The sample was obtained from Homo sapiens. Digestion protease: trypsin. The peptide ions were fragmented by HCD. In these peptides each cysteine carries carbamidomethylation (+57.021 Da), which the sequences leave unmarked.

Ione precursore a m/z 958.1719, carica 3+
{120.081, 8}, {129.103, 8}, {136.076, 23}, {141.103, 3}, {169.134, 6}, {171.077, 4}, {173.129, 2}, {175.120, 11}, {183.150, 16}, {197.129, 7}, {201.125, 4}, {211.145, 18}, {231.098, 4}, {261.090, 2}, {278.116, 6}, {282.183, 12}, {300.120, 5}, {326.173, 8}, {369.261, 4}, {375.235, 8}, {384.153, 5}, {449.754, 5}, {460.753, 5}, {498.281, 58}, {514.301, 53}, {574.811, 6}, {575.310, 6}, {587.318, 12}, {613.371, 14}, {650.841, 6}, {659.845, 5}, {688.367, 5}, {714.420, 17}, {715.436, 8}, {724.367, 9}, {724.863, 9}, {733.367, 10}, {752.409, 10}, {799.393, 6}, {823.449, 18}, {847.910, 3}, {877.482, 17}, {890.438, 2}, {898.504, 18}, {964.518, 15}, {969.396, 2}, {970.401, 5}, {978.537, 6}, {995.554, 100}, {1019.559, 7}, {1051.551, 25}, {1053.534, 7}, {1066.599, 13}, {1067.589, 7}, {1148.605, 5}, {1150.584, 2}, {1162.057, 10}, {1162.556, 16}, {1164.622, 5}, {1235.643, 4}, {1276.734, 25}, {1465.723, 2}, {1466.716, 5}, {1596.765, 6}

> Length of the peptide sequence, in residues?
A total of 27 residues.

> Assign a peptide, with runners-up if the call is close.
  IRVPGNDAPVESTEMPLAPPLTPDLSR | 99%

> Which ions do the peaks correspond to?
{"169.134": "int. VP-CO", "173.129": "int. LS-CO", "175.120": "y1", "183.150": "int. PL-CO", "197.129": "int. VP", "201.125": "int. LS", "211.145": "int. PL", "231.098": "int. TE", "261.090": "int. EM", "282.183": "int. PLA", "326.173": "int. PVE", "369.261": "b3", "375.235": "y3", "384.153": "int. PGND", "449.754": "y8²⁺", "460.753": "b9²⁺", "498.281": "y9²⁺", "574.811": "b11²⁺", "575.310": "b11²⁺ 13C", "587.318": "y5", "659.845": "b13-H2O²⁺", "688.367": "y6", "724.367": "b14-H2O²⁺", "724.863": "b14-NH3²⁺", "733.367": "b14²⁺", "752.409": "b7", "823.449": "b8", "898.504": "y8", "978.537": "y9-NH3", "995.554": "y9", "1019.559": "b10", "1066.599": "y10", "1148.605": "b11", "1235.643": "b12", "1276.734": "y12", "1465.723": "b14", "1596.765": "b15"}

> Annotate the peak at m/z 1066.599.
The ion observed at m/z 1066.599 is y10. It represents the last 10 residues (APPLTPDLSR), charge 1+.

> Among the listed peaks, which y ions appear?
y1, y3, y5, y6, y8, y9, y10 and y12.

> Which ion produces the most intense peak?
It is y9 at m/z 995.554: the last 9 residues (PPLTPDLSR), charge 1+.